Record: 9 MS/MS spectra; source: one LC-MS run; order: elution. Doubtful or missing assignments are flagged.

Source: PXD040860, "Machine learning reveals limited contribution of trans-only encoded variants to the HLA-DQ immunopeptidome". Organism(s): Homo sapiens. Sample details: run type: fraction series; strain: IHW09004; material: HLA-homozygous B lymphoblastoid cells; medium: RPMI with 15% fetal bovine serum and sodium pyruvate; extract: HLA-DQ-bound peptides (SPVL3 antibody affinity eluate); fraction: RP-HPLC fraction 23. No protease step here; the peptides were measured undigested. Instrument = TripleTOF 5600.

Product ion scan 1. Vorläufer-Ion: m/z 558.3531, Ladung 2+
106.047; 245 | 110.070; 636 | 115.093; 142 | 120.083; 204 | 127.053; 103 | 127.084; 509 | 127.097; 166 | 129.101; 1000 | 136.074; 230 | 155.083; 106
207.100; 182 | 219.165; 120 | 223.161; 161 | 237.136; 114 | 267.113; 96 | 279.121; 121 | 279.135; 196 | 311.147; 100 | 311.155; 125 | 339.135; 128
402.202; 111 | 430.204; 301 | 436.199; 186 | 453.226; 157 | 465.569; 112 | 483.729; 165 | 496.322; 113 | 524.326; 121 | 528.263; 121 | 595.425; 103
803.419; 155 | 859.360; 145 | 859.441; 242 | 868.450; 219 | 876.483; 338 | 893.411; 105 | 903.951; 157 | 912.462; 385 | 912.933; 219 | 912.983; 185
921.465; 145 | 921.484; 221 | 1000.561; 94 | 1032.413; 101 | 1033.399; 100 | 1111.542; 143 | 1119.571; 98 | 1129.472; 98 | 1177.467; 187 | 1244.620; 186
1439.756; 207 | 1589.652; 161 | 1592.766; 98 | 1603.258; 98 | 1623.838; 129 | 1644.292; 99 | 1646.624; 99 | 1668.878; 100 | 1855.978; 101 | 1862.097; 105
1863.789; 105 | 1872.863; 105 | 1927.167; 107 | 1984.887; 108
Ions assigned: nothing assigned
Peptide: no confident match

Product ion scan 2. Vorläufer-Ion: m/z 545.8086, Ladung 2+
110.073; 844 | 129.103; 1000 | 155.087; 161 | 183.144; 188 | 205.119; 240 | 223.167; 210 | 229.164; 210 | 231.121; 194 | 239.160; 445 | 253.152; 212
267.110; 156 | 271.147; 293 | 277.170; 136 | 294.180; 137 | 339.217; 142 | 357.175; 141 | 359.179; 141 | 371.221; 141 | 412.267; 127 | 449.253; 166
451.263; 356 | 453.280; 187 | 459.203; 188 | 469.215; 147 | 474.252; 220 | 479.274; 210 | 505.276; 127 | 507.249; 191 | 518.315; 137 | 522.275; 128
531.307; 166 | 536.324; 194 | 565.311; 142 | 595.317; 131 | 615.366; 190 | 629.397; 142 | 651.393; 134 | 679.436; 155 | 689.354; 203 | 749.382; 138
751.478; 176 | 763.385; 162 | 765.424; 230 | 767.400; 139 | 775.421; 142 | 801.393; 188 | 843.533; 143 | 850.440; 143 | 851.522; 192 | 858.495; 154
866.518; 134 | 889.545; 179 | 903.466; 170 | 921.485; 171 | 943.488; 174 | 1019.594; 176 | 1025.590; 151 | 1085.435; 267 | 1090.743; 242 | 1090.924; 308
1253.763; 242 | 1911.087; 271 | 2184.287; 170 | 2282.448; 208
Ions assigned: nothing assigned
Peptide: none found

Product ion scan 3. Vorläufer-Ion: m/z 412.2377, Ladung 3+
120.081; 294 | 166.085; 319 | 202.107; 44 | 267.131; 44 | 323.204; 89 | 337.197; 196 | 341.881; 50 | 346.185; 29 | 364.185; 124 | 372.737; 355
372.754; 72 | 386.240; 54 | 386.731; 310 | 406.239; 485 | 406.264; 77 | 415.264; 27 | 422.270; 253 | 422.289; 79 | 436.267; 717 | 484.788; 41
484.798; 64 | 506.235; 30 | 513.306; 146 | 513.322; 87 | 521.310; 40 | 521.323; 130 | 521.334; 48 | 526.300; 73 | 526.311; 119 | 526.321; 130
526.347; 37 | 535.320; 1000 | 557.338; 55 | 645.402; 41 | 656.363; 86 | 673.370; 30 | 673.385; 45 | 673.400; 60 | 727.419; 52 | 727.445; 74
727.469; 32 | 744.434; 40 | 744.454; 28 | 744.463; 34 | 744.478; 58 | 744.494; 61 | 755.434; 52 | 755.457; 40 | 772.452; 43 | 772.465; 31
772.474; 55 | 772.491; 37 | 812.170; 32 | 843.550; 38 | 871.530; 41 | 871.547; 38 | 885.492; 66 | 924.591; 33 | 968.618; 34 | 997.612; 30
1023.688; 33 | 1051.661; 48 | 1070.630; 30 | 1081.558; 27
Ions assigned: nothing assigned
Peptide: none found

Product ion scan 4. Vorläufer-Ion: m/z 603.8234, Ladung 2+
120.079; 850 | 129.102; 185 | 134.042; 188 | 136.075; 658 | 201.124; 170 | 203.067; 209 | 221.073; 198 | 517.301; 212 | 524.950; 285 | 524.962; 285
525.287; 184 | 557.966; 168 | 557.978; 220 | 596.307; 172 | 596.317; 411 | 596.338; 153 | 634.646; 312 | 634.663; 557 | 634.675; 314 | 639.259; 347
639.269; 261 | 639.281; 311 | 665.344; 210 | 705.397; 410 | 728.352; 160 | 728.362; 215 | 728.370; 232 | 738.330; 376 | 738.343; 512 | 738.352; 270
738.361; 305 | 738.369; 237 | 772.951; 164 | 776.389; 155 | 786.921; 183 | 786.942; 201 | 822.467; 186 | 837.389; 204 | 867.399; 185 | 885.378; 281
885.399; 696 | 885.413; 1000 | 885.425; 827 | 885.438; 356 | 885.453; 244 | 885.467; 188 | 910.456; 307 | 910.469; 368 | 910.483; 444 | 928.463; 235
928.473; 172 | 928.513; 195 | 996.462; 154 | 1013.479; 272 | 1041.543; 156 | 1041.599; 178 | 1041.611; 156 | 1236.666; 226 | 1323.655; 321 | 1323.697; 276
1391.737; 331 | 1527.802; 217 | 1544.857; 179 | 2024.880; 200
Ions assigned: 837.389 [y7] | 728.362 [b6] | 928.473 [b8] | 1041.543 [b9] | 596.307 [b5-H2O] | 910.469 [b8-H2O] | 120.079 [imm F]
Peptide: KQLDENISLF
Estimated confidence: 85%
Alternative assignments: something else 15%

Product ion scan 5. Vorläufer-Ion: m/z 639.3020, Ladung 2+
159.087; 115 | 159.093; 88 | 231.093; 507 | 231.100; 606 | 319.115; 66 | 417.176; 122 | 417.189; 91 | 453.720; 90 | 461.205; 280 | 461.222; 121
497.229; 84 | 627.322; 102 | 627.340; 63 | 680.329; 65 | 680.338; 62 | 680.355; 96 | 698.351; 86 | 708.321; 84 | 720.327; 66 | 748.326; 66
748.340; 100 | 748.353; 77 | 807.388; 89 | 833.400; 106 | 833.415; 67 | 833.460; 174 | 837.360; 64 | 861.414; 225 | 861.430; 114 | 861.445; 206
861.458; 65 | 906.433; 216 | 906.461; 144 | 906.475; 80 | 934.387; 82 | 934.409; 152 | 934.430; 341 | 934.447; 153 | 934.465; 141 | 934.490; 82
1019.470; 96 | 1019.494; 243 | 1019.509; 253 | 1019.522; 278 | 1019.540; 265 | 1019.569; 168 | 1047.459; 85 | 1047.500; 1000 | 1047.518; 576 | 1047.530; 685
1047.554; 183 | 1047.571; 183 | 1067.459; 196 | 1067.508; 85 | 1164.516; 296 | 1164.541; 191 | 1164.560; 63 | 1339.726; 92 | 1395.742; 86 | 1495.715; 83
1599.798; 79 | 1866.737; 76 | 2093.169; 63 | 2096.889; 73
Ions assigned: 231.100 [y2] | 417.176 [y3] | 807.388 [y6] | 1067.459 [y8] | 1164.516 [y9] | 627.322 [b5] | 698.351 [b6] | 861.430 [b7] | 1047.500 [b8] | 461.205 [y7-NH3^2+] | 680.355 [b6-H2O] | 1019.509 [a8] | 417.189 [internal EMR] | 748.340 [internal PEMRAY] | 159.093 [imm W]
Peptide: LPEMRAYWPD
Estimated confidence: 95%

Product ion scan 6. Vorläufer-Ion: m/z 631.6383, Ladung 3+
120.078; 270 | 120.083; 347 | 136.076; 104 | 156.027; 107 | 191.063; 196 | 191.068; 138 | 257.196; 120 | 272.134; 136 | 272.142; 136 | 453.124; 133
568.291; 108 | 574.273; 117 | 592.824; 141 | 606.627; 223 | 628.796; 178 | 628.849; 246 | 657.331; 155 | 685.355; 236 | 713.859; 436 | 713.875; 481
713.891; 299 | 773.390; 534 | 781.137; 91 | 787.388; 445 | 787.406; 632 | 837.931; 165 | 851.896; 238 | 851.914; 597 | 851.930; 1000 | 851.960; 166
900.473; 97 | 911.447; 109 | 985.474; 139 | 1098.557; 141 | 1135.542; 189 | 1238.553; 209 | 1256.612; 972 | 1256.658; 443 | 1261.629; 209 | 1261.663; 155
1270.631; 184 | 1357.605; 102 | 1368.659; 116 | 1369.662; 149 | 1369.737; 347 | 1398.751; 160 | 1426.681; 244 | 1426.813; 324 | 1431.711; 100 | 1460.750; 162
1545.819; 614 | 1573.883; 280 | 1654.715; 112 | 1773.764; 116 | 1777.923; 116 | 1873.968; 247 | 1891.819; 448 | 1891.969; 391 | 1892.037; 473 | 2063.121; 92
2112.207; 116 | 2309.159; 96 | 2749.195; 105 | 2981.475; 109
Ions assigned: 191.068 [y2] | 272.134 [b2] | 1256.612 [b9] | 628.796 [b9^2+] | 1369.737 [b10] | 685.355 [b10^2+] | 1426.681 [b11] | 713.859 [b11^2+] | 787.406 [b12^2+] | 851.914 [b13^2+] | 574.273 [b4-NH3] | 120.083 [imm F] | 136.076 [imm Y]
Peptide: RDYRKFFQDIGFEDG
Estimated confidence: 90%

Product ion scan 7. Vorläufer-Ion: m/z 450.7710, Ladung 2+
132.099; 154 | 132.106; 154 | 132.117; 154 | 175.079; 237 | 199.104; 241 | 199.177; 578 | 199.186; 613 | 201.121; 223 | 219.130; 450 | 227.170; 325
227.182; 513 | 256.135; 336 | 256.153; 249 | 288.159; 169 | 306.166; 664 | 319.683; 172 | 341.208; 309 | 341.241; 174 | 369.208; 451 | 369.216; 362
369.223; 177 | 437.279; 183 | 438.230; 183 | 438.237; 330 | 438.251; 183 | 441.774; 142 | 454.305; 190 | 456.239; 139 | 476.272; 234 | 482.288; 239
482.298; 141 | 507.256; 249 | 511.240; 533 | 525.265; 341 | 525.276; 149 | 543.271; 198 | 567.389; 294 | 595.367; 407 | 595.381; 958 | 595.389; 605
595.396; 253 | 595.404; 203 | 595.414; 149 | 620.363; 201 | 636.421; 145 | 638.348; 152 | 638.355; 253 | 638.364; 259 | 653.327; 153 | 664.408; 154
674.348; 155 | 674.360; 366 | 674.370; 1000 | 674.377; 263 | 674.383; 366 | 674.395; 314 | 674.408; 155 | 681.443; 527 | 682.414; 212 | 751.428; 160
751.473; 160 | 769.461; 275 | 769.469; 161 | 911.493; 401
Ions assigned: 132.099 [y1] | 219.130 [y2] | 306.166 [y3] | 476.272 [y5] | 674.370 [y7] | 482.298 [b5] | 595.381 [b6] | 682.414 [b7] | 201.121 [y2-H2O] | 288.159 [y3-H2O] | 664.408 [b7-H2O] | 751.428 [b8-H2O] | 199.177 [a2] | 454.305 [a5] | 567.389 [a6] | 441.774 [precursor-H2O^2+] | 369.216 [internal LPTG] | 456.239 [internal PTGLS] | 543.271 [internal PTGLSS]
Peptide: LLPTGLSSL
Estimated confidence: 45%
Alternative assignments: ILNILDSI 45%
More than one sequence is compatible with the scan.

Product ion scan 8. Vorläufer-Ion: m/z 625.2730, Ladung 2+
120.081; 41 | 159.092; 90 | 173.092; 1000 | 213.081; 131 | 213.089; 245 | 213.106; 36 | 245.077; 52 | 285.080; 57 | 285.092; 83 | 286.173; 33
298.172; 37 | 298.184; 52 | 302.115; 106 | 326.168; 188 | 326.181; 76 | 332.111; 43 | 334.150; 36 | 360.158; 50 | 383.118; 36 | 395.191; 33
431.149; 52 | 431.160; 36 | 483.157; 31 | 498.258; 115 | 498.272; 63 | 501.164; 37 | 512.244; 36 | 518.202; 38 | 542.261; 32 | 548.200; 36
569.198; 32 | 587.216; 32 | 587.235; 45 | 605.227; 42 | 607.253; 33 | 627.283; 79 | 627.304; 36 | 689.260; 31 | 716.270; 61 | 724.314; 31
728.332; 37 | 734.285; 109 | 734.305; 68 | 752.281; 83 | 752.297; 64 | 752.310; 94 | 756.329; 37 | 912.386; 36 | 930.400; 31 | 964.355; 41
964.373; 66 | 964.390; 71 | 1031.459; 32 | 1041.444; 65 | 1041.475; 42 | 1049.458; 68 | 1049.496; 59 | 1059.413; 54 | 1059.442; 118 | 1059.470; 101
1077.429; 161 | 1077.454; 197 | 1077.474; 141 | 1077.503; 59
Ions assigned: 173.092 [y2] | 286.173 [y3] | 498.258 [y5] | 302.115 [b2] | 431.160 [b3] | 518.202 [b4] | 605.227 [b5] | 752.281 [b6] | 964.373 [b8] | 1077.454 [b9] | 627.304 [y6-H2O] | 930.400 [y9-H2O] | 587.216 [b5-H2O] | 734.285 [b6-H2O] | 1059.442 [b9-H2O] | 1049.458 [a9] | 213.089 [internal PD] | 245.077 [internal DE] | 326.168 [internal PDI] | 332.111 [internal DES] | 360.158 [internal FPD] | 120.081 [imm F] | 159.092 [imm W]
Peptide: WDESSFPDIPG
Estimated confidence: 98%

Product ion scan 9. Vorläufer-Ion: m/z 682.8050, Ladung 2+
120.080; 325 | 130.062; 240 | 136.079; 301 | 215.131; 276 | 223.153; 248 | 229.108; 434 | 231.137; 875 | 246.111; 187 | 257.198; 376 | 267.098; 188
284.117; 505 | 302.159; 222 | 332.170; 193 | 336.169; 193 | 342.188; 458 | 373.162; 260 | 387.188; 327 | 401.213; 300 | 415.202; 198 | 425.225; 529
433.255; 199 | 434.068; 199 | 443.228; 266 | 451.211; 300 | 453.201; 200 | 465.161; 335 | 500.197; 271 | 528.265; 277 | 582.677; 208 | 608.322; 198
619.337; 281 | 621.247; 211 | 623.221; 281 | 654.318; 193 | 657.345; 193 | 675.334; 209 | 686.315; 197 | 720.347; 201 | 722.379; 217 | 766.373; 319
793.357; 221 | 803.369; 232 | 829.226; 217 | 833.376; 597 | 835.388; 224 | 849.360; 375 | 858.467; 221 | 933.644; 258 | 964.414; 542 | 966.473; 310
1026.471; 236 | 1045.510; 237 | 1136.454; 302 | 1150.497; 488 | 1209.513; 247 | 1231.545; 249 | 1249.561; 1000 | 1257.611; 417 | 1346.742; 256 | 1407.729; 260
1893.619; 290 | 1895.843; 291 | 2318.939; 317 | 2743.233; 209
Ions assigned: 215.131 [y2] | 284.117 [b3] | 528.265 [b5] | 686.315 [b7] | 833.376 [b8] | 1150.497 [b11] | 1249.561 [b12] | 1231.545 [b12-H2O] | 342.188 [internal PMI] | 443.228 [internal PMIT] | 465.161 [internal FSDD] | 120.080 [imm F]
Peptide: DAPMITGFSDDVP
Estimated confidence: 85%
Alternative assignments: something else 15%